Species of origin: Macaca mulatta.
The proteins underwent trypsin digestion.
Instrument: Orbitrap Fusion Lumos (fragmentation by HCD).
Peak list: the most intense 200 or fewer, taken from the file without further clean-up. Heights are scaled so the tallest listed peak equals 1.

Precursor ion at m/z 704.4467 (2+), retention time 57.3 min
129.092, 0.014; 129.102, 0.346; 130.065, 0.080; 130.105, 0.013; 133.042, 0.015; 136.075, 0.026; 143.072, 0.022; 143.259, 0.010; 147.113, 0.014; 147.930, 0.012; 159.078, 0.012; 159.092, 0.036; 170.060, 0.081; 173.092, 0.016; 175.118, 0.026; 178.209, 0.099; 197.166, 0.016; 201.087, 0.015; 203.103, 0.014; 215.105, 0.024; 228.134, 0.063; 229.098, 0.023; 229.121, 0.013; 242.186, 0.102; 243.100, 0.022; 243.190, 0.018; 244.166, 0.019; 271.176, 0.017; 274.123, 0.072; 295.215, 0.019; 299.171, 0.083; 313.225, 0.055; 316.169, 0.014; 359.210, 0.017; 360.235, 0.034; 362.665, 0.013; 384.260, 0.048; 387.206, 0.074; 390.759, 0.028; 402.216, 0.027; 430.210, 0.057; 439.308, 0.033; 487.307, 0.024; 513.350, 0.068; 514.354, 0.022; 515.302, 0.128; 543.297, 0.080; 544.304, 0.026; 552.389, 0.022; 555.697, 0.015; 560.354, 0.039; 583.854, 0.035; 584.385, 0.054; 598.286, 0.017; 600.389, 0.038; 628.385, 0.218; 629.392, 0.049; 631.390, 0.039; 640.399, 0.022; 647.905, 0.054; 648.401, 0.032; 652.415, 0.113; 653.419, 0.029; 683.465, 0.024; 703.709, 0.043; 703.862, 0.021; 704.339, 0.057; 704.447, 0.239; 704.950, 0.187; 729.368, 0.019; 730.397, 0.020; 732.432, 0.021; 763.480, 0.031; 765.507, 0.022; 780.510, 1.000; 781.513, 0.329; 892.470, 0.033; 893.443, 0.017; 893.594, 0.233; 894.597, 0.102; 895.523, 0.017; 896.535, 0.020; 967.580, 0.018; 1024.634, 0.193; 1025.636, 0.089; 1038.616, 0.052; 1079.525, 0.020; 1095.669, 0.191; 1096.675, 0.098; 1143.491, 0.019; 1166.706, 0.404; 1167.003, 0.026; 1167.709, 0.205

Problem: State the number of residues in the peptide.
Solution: Residue count: 13.

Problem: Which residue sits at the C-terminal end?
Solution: The residue is lysine (K).

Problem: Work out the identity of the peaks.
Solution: {"147.113": "y_1", "513.350": "y_4", "584.385": "y_5", "780.510": "y_7", "390.759": "y_7(2+)", "893.594": "y_8", "1024.634": "y_9", "1095.669": "y_10", "1166.706": "y_11", "583.854": "y_11(2+)", "647.905": "y_12(2+)", "242.186": "b_2", "313.225": "b_3", "384.260": "b_4", "515.302": "b_5", "628.385": "b_6", "631.390": "b_12(2+)", "129.102": "y_1-H2O", "763.480": "y_7-NH3", "295.215": "b_3-H2O", "487.307": "a_5", "600.389": "a_6", "704.447": "p(2+)", "271.176": "internal-KAA", "274.123": "internal-AAM", "316.169": "internal-AML", "387.206": "internal-AAML", "402.216": "internal-KAAM", "130.105": "y_1-H2O isotope", "243.190": "b_2 isotope", "514.354": "y_4 isotope", "629.392": "b_6 isotope", "648.401": "y_12(2+) isotope", "704.950": "p(2+) isotope", "781.513": "y_7 isotope", "894.597": "y_8 isotope", "1025.636": "y_9 isotope", "1096.675": "y_10 isotope", "1167.709": "y_11 isotope"}

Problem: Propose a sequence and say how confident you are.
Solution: LKAAMLPVAPLRK
Assignment confidence: 0.99

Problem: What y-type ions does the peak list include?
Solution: y1, y4, y5, y7, y8, y9, y10, y11 and y12.